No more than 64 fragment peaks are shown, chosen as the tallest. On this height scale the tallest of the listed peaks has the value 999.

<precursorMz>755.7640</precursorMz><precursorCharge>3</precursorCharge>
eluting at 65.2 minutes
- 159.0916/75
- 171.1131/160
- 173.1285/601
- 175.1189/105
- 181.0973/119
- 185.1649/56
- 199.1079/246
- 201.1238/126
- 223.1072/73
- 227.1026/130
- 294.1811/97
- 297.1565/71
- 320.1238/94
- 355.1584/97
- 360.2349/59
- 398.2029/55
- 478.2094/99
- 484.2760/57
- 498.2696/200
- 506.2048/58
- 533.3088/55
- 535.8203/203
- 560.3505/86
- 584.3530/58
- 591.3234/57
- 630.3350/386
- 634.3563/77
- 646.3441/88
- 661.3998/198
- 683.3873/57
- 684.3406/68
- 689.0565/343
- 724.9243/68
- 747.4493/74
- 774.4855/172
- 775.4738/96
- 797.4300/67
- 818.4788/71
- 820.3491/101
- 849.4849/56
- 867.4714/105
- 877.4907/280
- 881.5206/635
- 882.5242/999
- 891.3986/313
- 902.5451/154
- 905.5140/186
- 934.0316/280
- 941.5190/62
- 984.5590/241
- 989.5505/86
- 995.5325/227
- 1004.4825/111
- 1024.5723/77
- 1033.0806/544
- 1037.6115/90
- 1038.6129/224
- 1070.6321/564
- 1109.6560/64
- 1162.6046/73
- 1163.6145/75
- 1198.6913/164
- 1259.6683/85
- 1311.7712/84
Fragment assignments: 173.1285 -> a2, 1070.6321 -> y10, 1033.0806 -> y19^2+, 689.0565 -> y19^3+, 877.4907 -> y16^2+, 934.0316 -> y17^2+, 984.5590 -> y18^2+, 535.8203 -> y10^2+, 661.3998 -> y6, 774.4855 -> y7, 1198.6913 -> y11, 902.5451 -> y8, 201.1238 -> b2, 175.1189 -> y1, 560.3505 -> y5, 1311.7712 -> y12, 1024.5723 -> y19-NH3^2+, 297.1565 -> int. QPA, 724.9243 -> y13^2+, 360.2349 -> y3
Leading candidate: SIPTLGFTHLQPAQLTTVGKR 99%
Mods: none
Monoisotopic mass: 2264.2641 Da
Error: +2.7 ppm
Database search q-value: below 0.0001
Organism: Nasonia vitripennis
Precursor neutral mass: 2264.270 Da
Order not fixed by the main ion series: S1-I2, G6-T8, P12-A13, T17-V18, G19-K20

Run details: Species of origin: Nasonia vitripennis. Proteolysis: trypsin. The spectra were recorded on Q Exactive HF.